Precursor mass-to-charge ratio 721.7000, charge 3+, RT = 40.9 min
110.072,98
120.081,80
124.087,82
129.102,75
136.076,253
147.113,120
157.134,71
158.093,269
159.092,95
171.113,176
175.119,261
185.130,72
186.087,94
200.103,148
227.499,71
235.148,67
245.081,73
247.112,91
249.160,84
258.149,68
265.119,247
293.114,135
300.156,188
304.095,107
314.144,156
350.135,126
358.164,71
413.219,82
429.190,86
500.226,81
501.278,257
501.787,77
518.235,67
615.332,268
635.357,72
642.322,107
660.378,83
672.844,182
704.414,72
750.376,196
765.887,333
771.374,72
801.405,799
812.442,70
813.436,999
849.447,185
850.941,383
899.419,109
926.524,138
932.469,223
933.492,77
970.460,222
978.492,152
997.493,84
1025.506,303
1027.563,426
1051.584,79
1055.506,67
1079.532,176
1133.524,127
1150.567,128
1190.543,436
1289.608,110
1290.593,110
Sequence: IGEYVAWDLDANRPSTTVR - 0.99
Molecular formula: C95H147N27O31
Calculated mass: 2162.0756 Da
Precursor mass error: +1.2 ppm
Intensity explained: 38%
Bond coverage: 10 of 18
Protein: Desmoglein-1 (DSG1, Q03763)
Residues: 404-422
Organism: Bos taurus
Neutral mass: 2162.078 Da
Stretches of unproven order: L9-D10, A11-V18
Matched peaks:
y1: 175.119
y9++: 501.278
y11++: 615.332
y12++: 672.844
y13++: 765.887
y14++: 801.405
y15++: 850.941
y16++: 932.469
y18++: 1025.506
b2: 171.113
b3: 300.156
y1-NH3: 158.093
GEY internal: 350.135
Imm-Y: 136.076
Imm-W: 159.092
Probably mixed in: NAQAIEDMVGYAQETQHEK, charge 3, m/z 721.33; its peaks: y1 147.113, b2 186.087, b3 314.144, y5 642.322, y7 899.419, y8 970.460, y9 1133.524, y10 1190.543, y11 1289.608

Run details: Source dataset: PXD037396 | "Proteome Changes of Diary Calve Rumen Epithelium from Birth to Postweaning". Species sampled: Bos taurus. The study follows how the rumen epithelium of dairy calves changes in protein make-up from birth to after weaning. Male Holstein calves were sampled at day 0, 30, 60 and 90 of age, five per age. Their rumen epithelium was profiled by label-free shotgun proteomics. Conditions of this sample: strain: Holstein; material: rumen epithelium. Digest: trypsin. The peptide ions were fragmented by HCD; the mass spectrometer was Q Exactive HF.